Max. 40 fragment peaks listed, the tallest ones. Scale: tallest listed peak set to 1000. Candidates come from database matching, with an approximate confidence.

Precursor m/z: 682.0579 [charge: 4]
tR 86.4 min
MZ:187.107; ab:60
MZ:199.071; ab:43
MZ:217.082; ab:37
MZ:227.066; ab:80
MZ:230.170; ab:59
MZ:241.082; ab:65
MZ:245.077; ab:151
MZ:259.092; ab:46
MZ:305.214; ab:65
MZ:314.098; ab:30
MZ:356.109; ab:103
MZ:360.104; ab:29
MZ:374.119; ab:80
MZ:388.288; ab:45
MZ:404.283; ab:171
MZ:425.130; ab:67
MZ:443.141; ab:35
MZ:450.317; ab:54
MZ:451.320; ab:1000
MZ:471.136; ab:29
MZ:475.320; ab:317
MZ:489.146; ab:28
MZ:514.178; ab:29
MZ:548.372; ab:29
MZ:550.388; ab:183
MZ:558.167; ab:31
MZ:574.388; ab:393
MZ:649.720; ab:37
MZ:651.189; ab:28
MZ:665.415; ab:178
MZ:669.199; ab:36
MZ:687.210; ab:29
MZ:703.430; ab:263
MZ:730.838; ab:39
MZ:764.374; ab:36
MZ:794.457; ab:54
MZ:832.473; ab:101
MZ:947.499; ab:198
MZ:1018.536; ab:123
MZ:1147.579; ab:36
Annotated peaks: y1 451.320, y2 550.388, y3 665.415, y4 794.457, b1 404.283, b2 475.320, b3 574.388, b4 703.430, b5 832.473, b6 947.499, b7 1018.536, b8 1147.579, int. ED-CO 217.082, int. ED-H2O 227.066, int. EE-H2O 241.082, int. ED 245.077, int. EE 259.092, int. EED-H2O 356.109, int. DED 360.104, int. EED 374.119, int. EDED 489.146, intact tag 305.214
First choice: [+304.2071]-VAVEEDAES[+79.9663]EDEDEEDVK[+304.2071]
ID confidence: 0.99
Molecular formula: C97[13C]14H176N21[15N]4O51P
Precursor mass error: -0.4 ppm
Share of listed intensity explained: 84%
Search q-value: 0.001
Protein: Nucleophosmin (Npm1, Q61937)
Residues: 117-134
Measured neutral mass: 2724.202 Da
Cleavage: one end was not made by the enzyme

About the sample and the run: Species of origin: Mus musculus. Sample conditions: material: pancreas tissue; extract: phosphopeptide enrichment (Fe-NTA). The digesting enzyme was trypsin. Instrument = Orbitrap Fusion Lumos; fragmentation = HCD.